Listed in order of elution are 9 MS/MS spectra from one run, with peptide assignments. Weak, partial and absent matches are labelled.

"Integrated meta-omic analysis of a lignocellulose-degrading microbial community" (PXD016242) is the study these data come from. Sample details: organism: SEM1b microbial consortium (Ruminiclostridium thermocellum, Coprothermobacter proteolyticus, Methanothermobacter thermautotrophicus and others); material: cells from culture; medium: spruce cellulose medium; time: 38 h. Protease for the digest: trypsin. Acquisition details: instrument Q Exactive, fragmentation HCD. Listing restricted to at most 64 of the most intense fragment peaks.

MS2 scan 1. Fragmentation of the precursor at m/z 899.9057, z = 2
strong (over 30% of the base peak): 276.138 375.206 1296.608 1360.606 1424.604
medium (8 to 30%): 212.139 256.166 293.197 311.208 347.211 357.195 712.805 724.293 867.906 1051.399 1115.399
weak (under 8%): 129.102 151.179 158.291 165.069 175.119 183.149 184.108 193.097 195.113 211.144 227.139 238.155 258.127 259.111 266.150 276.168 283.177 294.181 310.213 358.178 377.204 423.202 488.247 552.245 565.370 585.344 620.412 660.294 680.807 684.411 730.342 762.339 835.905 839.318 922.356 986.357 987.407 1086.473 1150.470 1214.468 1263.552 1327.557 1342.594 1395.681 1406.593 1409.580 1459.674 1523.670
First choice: M(+15.99)KVPLVEM(+31.99)DGDEMTR, 65%; alternatively M(+15.99)KVPLVEMDGDEM(+31.99)TR, 20%
The fragments leave the site open.
Protein match: Isocitrate dehydrogenase [NADP] (Cthe_0285, A3DC45) | Observed mass: 1797.797 Da
Interpreted peaks for the first candidate:
175.12 → y1
276.17 → y2
986.36 → y8
1115.40 → y9
1214.47 → y10
1327.56 → y11
1424.60 → y12
712.81 → y12^2
276.14 → b2
375.21 → b3
585.34 → b5
684.41 → b6
1263.55 → b11
1406.59 → y12-H2O
212.14 → b2-CH4SO
258.13 → b2-H2O
259.11 → b2-NH3
311.21 → b3-CH4SO
357.20 → b3-H2O
358.18 → b3-NH3
620.41 → b6-CH4SO
347.21 → a3
867.91 → precursor-CH4SO^2
183.15 → int. PL-CO
211.14 → int. PL
310.21 → int. VPL

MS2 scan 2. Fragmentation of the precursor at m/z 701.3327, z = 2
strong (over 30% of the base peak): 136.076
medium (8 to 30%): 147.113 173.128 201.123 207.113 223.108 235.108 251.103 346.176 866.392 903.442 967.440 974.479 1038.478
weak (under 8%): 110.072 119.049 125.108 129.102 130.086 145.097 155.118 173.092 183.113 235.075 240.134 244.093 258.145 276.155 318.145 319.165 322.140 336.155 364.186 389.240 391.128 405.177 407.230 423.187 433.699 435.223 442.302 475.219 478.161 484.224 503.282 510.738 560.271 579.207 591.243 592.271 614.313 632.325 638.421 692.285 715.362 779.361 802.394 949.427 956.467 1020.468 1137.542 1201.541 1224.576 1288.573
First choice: LSYATSM(+15.99)ENIKE, 99%
Theoretical neutral mass: 1400.6493 Da | Bonds covered: 10 of 11 | Protein match: Aminotransferase (SAMN05660923_01551, A0A1H2Y8P3) | Observed mass: 1400.651 Da | Peptide ends: one end was not made by the enzyme | Order not shown by the fragments: K11-E12
Interpreted peaks:
276.16 → y2
389.24 → y3
503.28 → y4
632.33 → y5
779.36 → y6
866.39 → y7
433.70 → y7^2
967.44 → y8
484.22 → y8^2
1038.48 → y9
1201.54 → y10
1288.57 → y11
201.12 → b2
364.19 → b3
435.22 → b4
258.15 → y2-H2O
614.31 → y5-H2O
715.36 → y6-CH4SO
802.39 → y7-CH4SO
903.44 → y8-CH4SO
949.43 → y8-H2O
475.22 → y8-H2O^2
974.48 → y9-CH4SO
1020.47 → y9-H2O
510.74 → y9-H2O^2
1137.54 → y10-CH4SO
592.27 → y10-H2O^2
1224.58 → y11-CH4SO
183.11 → b2-H2O
346.18 → b3-H2O
173.13 → a2
407.23 → a4
145.10 → int. AT-CO
173.09 → int. AT
207.11 → int. YA-CO
223.11 → int. SY-CO
235.08 → int. SM(+15.99)
235.11 → int. YA
244.09 → int. EN
251.10 → int. SY
318.15 → int. YAT-H2O
322.14 → int. SYA
336.16 → int. YAT
391.13 → int. M(+15.99)EN
423.19 → int. SYAT
478.16 → int. SM(+15.99)EN
136.08 → Imm-Y

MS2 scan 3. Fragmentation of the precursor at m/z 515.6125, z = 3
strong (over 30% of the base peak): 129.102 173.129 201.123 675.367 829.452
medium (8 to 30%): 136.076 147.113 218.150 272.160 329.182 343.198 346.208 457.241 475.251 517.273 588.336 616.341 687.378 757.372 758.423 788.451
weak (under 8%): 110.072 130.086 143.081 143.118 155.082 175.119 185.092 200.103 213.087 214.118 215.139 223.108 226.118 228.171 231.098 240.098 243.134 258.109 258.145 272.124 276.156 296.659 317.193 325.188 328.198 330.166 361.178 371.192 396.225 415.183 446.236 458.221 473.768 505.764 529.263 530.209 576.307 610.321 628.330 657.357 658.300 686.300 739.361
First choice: VKDP(+15.99)ATELSLEQAK, 70%
Observed mass: 1543.816 Da
Interpreted peaks:
147.11 → y1
218.15 → y2
346.21 → y3
475.25 → y4
588.34 → y5
675.37 → y6
788.45 → y7
228.17 → b2
343.20 → b3
628.33 → b6
757.37 → b7
129.10 → y1-H2O
130.09 → y1-NH3
201.12 → y2-NH3
328.20 → y3-H2O
329.18 → y3-NH3
457.24 → y4-H2O
458.22 → y4-NH3
657.36 → y6-H2O
325.19 → b3-H2O
610.32 → b6-H2O
739.36 → b7-H2O
330.17 → int. ELS
371.19 → int. LEQ
415.18 → int. P(+15.99)ATE

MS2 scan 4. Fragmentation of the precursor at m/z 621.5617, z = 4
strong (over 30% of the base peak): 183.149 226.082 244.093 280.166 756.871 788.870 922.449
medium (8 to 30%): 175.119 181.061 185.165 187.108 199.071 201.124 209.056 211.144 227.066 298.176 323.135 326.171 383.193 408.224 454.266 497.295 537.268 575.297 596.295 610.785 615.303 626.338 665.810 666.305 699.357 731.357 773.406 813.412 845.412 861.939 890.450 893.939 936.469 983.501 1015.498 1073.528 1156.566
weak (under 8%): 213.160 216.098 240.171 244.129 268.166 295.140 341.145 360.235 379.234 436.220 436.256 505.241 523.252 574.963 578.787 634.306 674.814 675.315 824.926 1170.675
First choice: ENPISVGPLDLQM(+15.99)HYFEHK(+57.02)R, 70%
Observed mass: 2482.218 Da
Interpreted peaks:
175.12 → y1
360.24 → y2
497.30 → y3
626.34 → y4
773.41 → y5
936.47 → y6
1073.53 → y7
537.27 → y7^2
610.79 → y8^2
674.81 → y9^2
731.36 → y10^2
788.87 → y11^2
845.41 → y12^2
893.94 → y13^2
596.30 → y13^3
922.45 → y14^2
615.30 → y14^3
1015.50 → y16^2
244.09 → b2
341.15 → b3
1156.57 → y8-CH4SO
578.79 → y8-CH4SO^2
665.81 → y9-H2O^2
666.31 → y9-NH3^2
699.36 → y10-CH4SO^2
756.87 → y11-CH4SO^2
813.41 → y12-CH4SO^2
861.94 → y13-CH4SO^2
890.45 → y14-CH4SO^2
983.50 → y16-CH4SO^2
226.08 → b2-H2O
227.07 → b2-NH3
323.14 → b3-H2O
436.22 → b4-H2O
523.25 → b5-H2O
216.10 → a2
183.15 → int. PI-CO
187.11 → int. SV
201.12 → int. IS
211.14 → int. PI
244.13 → int. SVG
268.17 → int. GPL
280.17 → int. PIS-H2O
298.18 → int. PIS
326.17 → int. PLD
383.19 → int. GPLD
454.27 → int. PISVG
675.32 → y9^2+i

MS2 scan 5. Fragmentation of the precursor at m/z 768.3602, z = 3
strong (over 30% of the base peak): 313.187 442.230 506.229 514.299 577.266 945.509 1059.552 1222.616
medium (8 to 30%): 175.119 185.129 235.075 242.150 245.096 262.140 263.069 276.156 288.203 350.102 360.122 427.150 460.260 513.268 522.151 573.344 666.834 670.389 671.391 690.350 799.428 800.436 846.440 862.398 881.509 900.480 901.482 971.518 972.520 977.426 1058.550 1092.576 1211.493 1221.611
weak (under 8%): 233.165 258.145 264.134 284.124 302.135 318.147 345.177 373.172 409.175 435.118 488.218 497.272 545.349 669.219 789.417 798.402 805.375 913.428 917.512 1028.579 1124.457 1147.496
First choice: KAMIITDGVFSM(+31.99)DGDIAPM(+15.99)DK, 40%
Observed mass: 2302.059 Da
Interpreted peaks:
262.14 → y2
409.18 → y3
506.23 → y4
577.27 → y5
690.35 → y6
805.38 → y7
862.40 → y8
977.43 → y9
345.18 → y3-CH4SO
442.23 → y4-CH4SO
488.22 → y4-H2O
513.27 → y5-CH4SO
798.40 → y8-CH4SO
913.43 → y9-CH4SO
1059.55 → b10-NH3
360.12 → int. PM(+15.99)D
373.17 → int. TDGV

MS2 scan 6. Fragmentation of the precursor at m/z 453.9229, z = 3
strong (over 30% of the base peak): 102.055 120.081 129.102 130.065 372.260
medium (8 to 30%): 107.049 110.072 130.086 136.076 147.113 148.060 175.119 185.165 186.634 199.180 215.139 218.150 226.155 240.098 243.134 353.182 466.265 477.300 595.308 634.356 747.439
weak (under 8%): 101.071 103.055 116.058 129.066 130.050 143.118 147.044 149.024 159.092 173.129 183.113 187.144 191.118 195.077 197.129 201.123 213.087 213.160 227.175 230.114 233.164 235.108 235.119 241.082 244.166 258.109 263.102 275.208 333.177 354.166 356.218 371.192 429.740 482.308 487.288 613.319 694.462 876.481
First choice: unidentified
Observed mass: 1358.747 Da

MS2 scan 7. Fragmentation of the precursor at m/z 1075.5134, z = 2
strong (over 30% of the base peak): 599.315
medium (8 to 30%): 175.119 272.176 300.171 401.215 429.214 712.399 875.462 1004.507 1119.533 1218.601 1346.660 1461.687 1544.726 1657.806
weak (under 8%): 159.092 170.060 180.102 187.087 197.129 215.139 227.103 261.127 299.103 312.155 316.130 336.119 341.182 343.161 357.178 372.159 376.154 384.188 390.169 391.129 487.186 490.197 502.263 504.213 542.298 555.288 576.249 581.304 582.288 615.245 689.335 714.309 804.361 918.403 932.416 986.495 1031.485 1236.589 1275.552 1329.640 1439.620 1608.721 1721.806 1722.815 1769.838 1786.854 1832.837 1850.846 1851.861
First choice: IWELM(+15.99)EQVDN(+0.98)YIPTPER, 55%; alternatively IWELM(+15.99)EQ(+0.98)VDNYIPTPER, 40%
The fragments leave the site open.
Protein match: Elongation factor Tu (tufA, F4LRF2) | Observed mass: 2149.012 Da
Interpreted peaks for the first candidate:
175.12 → y1
401.22 → y3
502.26 → y4
599.32 → y5
712.40 → y6
875.46 → y7
1461.69 → y12
1608.72 → y13
1721.81 → y14
1850.85 → y15
300.17 → b2
429.21 → b3
542.30 → b4
689.34 → b5
1275.55 → b10
384.19 → y3-NH3
581.30 → y5-H2O
582.29 → y5-NH3
1544.73 → y13-CH4SO
1657.81 → y14-CH4SO
1786.85 → y15-CH4SO
1832.84 → y15-H2O
272.18 → a2
227.10 → int. PE
261.13 → int. LM(+15.99)
316.13 → int. WE
343.16 → int. QVD
357.18 → int. EQV
372.16 → int. ELM(+15.99)-H2O
390.17 → int. ELM(+15.99)
504.21 → int. M(+15.99)EQV
576.25 → int. WELM(+15.99)
159.09 → Imm-W
1722.82 → y14+i
1851.86 → y15+i

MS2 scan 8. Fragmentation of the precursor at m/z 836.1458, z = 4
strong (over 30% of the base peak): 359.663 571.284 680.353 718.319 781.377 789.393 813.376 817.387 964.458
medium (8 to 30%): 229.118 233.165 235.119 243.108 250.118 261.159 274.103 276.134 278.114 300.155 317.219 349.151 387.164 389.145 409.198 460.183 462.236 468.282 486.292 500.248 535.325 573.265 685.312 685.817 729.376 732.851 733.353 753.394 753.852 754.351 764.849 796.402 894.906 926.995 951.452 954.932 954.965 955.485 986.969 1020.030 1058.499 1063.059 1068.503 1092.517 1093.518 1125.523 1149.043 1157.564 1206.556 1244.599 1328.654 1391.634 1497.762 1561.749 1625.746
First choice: DRDIAM(+15.99)VFQNYALYPHMSVFDNM(+31.99)AFGLK, 60%; alternatively DRDIAM(+15.99)VFQNYALYPHM(+31.99)SVFDNMAFGLK, 30%
The fragments leave the site open.
Protein match: ABC transporter related protein (Cthe_1862, A3DGK4) | Observed mass: 3340.554 Da
Interpreted peaks for the first candidate:
317.22 → y3
535.33 → y5
1391.63 → y12
764.85 → y13^2
1625.75 → y14
813.38 → y14^2
894.91 → y15^2
951.45 → y16^2
986.97 → y17^2
1068.50 → y18^2
1125.52 → y19^2
387.16 → b3
500.25 → b4
571.28 → b5
718.32 → b6
359.66 → b6^2
817.39 → b7
409.20 → b7^2
964.46 → b8
1092.52 → b9
1206.56 → b10
685.31 → b11^2
753.39 → b7-CH4SO
789.39 → a7
229.12 → int. DI
235.12 → int. PH
243.11 → int. QN
250.12 → int. NY-CO
276.13 → int. FQ
278.11 → int. NY
300.16 → int. DIA
349.15 → int. NYA
462.24 → int. NYAL
685.82 → b11^2+i
1093.52 → b9+i

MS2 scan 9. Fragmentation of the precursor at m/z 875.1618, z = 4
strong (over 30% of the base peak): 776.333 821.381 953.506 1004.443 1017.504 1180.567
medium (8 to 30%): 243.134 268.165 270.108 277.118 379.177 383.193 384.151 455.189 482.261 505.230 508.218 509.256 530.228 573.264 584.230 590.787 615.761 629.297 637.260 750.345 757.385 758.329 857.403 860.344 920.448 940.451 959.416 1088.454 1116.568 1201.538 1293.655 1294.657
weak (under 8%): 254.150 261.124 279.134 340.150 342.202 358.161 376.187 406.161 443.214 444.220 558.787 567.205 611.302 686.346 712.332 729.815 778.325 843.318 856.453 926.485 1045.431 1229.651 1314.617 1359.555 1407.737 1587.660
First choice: LDPGVEMVM(+31.99)PGDNAEFEVELIYPVALEEGM(+15.99)R, 25%; alternatively LDPGVEM(+31.99)VMPGDNAEFEVELIYPVALEEGM(+15.99)R, 15%
The fragments leave the site open.
Observed mass: 3496.618 Da
Interpreted peaks for the first candidate:
379.18 → y3
508.22 → y4
637.26 → y5
750.35 → y6
821.38 → y7
920.45 → y8
1017.50 → y9
509.26 → y9^2
1180.57 → y10
590.79 → y10^2
1293.66 → y11
383.19 → b4
482.26 → b5
611.30 → b6
1004.44 → b9
1587.66 → b15
444.22 → y4-CH4SO
573.26 → y5-CH4SO
686.35 → y6-CH4SO
757.39 → y7-CH4SO
856.45 → y8-CH4SO
953.51 → y9-CH4SO
1116.57 → y10-CH4SO
558.79 → y10-CH4SO^2
1229.65 → y11-CH4SO
243.13 → int. EL
254.15 → int. PGV
261.12 → int. YP
268.17 → int. PVA
270.11 → int. DPG
277.12 → int. EF
340.15 → int. EVE-H2O
342.20 → int. VEL
358.16 → int. EVE
376.19 → int. FEV
384.15 → int. PGDN
406.16 → int. EFE
443.21 → int. ALEE
455.19 → int. PGDNA
505.23 → int. EFEV
584.23 → int. PGDNAE
1294.66 → y11+i